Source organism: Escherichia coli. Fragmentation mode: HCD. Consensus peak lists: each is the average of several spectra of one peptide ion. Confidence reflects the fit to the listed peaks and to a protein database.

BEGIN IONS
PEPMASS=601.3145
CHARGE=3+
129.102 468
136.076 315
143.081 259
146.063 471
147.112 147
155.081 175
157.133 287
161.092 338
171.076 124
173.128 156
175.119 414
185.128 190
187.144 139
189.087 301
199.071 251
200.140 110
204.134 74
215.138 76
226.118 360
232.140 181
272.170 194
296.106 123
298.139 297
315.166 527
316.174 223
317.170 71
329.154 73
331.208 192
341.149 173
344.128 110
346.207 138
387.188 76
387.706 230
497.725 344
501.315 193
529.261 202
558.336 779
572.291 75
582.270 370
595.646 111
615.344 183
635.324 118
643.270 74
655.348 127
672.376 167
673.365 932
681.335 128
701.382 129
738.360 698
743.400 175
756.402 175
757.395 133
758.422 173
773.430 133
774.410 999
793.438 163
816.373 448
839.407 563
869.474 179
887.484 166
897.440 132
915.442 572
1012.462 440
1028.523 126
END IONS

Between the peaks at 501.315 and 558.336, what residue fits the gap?
The spacing of 57.021 matches glycine (G), whose residue mass is 57.021.

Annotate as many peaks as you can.
175.12 y1, 232.14 y2, 298.14 b3-H2O, 331.21 y3, 387.19 b4, 387.71 y8^2, 501.32 y5, 558.34 y6, 595.65 precursor-NH3^3, 635.32 y13-H2O^2, 673.37 y7, 756.40 y8-H2O, 757.40 y8-H2O M+1, 774.41 y8, 816.37 b8, 869.47 y9-H2O, 887.48 y9, 897.44 b9-H2O, 915.44 b9, 1028.52 b10

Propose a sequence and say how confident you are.
1. DSIAKGDEVLTN[Deamidated]GGLVGR (almost certain)

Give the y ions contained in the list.
y1, y2, y3, y5, y6, y7, y8 and y9.

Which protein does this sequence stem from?
Sec translocon accessory complex subunit YajC (yajC, P0ADZ7), residues 54 to 71.